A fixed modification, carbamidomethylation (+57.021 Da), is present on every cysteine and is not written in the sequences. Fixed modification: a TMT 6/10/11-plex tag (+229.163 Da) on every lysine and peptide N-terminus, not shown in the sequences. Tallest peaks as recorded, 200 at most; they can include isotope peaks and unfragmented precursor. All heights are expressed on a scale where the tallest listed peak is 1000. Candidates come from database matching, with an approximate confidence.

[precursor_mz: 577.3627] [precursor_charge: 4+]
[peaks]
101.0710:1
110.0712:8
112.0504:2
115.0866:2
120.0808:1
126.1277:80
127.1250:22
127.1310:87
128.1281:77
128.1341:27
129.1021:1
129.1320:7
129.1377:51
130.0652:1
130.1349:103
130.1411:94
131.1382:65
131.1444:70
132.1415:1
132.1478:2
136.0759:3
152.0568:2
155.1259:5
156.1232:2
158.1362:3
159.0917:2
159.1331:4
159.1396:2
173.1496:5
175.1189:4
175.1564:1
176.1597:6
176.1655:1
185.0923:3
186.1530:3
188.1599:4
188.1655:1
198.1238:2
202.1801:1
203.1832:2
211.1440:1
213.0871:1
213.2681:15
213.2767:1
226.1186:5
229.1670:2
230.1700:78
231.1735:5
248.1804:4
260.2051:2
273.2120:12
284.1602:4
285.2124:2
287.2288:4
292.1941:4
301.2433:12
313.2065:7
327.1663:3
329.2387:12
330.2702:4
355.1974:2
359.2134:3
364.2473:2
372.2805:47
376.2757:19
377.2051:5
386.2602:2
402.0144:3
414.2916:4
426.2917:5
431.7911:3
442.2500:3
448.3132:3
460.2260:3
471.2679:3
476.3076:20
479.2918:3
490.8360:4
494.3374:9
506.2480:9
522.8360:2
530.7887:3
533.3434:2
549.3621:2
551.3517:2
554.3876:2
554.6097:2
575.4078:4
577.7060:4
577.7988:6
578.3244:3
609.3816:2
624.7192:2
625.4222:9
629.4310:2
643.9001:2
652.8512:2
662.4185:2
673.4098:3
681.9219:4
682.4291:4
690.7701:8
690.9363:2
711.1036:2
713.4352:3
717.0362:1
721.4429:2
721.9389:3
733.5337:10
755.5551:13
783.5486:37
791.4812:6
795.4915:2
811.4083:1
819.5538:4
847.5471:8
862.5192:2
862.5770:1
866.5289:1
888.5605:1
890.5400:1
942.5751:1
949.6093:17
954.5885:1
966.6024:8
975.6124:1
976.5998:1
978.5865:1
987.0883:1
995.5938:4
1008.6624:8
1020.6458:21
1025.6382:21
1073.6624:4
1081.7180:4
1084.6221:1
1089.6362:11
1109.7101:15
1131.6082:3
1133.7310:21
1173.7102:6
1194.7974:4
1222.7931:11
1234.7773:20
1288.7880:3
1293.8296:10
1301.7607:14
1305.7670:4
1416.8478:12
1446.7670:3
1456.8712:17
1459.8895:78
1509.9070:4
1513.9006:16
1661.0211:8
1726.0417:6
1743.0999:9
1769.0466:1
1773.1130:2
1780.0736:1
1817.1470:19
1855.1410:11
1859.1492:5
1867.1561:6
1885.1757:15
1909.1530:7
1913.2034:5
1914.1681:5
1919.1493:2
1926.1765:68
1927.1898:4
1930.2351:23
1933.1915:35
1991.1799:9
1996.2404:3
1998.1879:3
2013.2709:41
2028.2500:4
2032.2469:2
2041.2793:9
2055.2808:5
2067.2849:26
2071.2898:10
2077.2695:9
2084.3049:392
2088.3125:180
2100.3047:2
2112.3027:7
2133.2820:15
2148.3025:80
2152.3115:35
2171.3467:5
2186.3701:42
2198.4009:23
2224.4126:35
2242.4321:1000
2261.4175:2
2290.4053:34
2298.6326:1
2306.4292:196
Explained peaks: immonium Q (101.07) | reporter (126.13) | reporter (127.13) | reporter (127.13) | reporter (128.13) | reporter (128.13) | reporter (129.13) | reporter (129.14) | reporter (130.13) | reporter (130.14) | reporter (131.14) | reporter (131.14) | reporter M+1 (132.14) | reporter M+1 (132.15) | intact tag (230.17) | intact tag M+1 (231.17) | y1 (376.28) | b1 (377.21) | b2-CH4SO (426.29) | y3(2+) (431.79) | y7-NH3(2+) (609.38) | b7(2+) (643.90) | y8-NH3(2+) (673.41) | y8(2+) (681.92) | y8(2+) M+1 (682.43) | y9-H2O(2+) (721.44) | y9-NH3(2+) (721.94) | y2 (733.53) | b3-CH4SO (783.55) | a3 (819.55) | b3 (847.55) | y3 (862.58) | y4 (949.61) | b5-CH4SO (1008.66) | y5 (1020.65) | b6-CH4SO (1109.71) | y6 (1133.73) | b6 (1173.71) | b7-CH4SO (1222.79) | y7 (1234.78) | b8-CH4SO (1293.83) | y9 (1459.89) | b10-CH4SO (1509.91) | y10 (1817.15) | b11-CH4SO (1867.16) | y11-NH3 (1913.20) | y11 (1930.24) | prec (2306.43)
Top candidate: M(ox)IKPQTLASEKK (fairly high, 90%)
PTMs: oxidation on M1
Formula: C92[13C]16H188N20[15N]4O27S
Monoisotopic mass: 2305.4215 Da
Mass error: +0.1 ppm
Share of listed intensity explained: 33%
Backbone bonds with an ion: 11 of 11
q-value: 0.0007
Protein match: Peroxiredoxin-like 2A (PRXL2A, Q9BRX8)

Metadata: This one is from Homo sapiens. Recorded for this sample: material: esophageal biopsy; multiplexed: Barrett's esophagus, paired adjacent normal and non-Barrett's control biopsies. The peptides come from proteins digested with trypsin. These spectra were measured on Q Exactive HF-X. The peak lists were processed by MaxQuant, which moves fragments of known charge to their 1+ m/z.